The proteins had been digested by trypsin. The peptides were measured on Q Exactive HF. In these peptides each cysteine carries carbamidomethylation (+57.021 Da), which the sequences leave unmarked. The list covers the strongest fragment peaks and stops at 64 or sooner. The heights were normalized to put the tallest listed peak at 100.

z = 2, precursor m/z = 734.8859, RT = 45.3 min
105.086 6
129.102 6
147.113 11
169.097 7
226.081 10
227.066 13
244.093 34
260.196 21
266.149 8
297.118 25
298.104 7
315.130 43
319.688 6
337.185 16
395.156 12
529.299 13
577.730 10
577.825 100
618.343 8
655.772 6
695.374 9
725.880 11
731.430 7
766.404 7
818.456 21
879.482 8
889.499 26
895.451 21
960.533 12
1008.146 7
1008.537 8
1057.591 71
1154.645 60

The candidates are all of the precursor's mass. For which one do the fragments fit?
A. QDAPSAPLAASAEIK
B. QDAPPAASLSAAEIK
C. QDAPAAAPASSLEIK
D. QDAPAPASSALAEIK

Answer B: QDAPPAASLSAAEIK.

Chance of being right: 99%
Marked peaks:
* 129.102 = y1-H2O
* 147.113 = y1
* 169.097 = AP internal
* 226.081 = b2-H2O
* 227.066 = b2-NH3
* 244.093 = b2
* 260.196 = y2
* 266.149 = APP internal
* 297.118 = b3-H2O
* 298.104 = b3-NH3
* 315.130 = b3
* 337.185 = APPA internal
* 395.156 = b4-NH3
* 529.299 = y11++
* 577.825 = y12++
* 618.343 = y6
* 725.880 = precursor-H2O++
* 731.430 = y7
* 818.456 = y8
* 889.499 = y9
* 960.533 = y10
* 1057.591 = y11
* 1154.645 = y12